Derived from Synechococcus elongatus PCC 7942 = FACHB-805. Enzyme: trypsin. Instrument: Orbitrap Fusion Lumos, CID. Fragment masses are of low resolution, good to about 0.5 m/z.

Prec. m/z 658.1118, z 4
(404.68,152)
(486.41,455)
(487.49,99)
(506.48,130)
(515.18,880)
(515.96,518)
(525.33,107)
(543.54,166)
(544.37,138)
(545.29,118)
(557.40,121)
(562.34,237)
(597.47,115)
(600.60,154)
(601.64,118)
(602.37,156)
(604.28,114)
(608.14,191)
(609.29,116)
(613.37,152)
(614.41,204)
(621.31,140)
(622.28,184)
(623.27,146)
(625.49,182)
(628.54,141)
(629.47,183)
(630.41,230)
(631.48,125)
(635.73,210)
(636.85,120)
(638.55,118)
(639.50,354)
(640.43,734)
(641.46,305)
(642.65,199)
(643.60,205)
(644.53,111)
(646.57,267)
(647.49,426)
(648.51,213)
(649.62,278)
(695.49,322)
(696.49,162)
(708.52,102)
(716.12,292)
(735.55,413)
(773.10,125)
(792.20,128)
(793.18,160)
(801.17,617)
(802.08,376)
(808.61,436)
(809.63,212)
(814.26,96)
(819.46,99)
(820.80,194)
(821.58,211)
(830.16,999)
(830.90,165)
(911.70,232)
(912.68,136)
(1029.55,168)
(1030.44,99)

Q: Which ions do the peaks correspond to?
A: 562.34 (y(4)), 819.46 (y(7)), 1029.55 (y(9)), 600.60 (y(11)^2), 708.52 (y(13)^2), 773.10 (y(14)^2), 830.16 (y(16)^2), 911.70 (y(17)^2), 525.33 (b(3)), 638.55 (b(4)), 695.49 (b(5)), 808.61 (b(6)), 716.12 (b(12)^2), 801.17 (b(14)^2), 735.55 (b(13)-H2O^2), 696.49 (b(5)+i), 809.63 (b(6)+i), 1030.44 (y(9)+i)

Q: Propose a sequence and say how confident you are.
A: [TMT6plex]-VPVLGLYGGEDTGIPLGTVQQMR
How sure: almost certain
Could also be: none close

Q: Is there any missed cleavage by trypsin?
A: None.

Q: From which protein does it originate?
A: Carboxymethylenebutenolidase (Synpcc7942_0969, Q31PM0), residues 202 to 224.

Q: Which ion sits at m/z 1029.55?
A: The peak at m/z 1029.55 comes from y(9), that is, the last 9 residues (PLGTVQQMR), charge 1+.